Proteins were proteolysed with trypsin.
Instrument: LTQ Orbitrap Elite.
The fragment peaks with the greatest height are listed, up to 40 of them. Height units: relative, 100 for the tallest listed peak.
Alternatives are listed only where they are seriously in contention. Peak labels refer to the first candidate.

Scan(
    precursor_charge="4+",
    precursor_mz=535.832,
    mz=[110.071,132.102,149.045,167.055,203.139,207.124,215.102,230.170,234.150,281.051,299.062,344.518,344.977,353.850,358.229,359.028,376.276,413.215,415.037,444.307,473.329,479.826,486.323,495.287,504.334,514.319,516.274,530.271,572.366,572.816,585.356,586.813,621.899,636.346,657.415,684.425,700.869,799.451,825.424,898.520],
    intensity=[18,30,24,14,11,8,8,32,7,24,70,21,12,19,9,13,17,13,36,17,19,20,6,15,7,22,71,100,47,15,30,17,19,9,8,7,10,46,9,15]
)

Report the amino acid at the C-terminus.
Lysine, i.e. K.

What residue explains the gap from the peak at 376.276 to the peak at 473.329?
Observed difference: 97.053. Matching residue: proline (P). Residue mass: 97.053.

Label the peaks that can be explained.
y1+ +K[+229.1629] (376.276), y2+ +P (473.329), y4++ +GK[+229.1629] (444.307), y5++ +A (479.826), y7++ +GQ (572.366), y8++ +V (621.899), b3+ +[+229.1629]-VGQ (514.319), b4+ +A (585.356), b5+ +V (684.425), b6+ +D (799.451), b7+ +V (898.520), a3+ (486.323), whole tag (230.170)

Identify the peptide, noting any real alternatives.
[+229.1629]-VGQAVDVVGQAGK[+229.1629]PK[+229.1629]
P(correct): 99%

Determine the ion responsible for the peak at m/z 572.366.
mz=572.366; ion=y7++; description=the last 7 residues (GQAGKPK), charge 2+

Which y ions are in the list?
y1, y2, y4, y5, y7 and y8.

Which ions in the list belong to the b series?
b3, b4, b5, b6 and b7.

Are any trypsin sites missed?
No missed cleavages.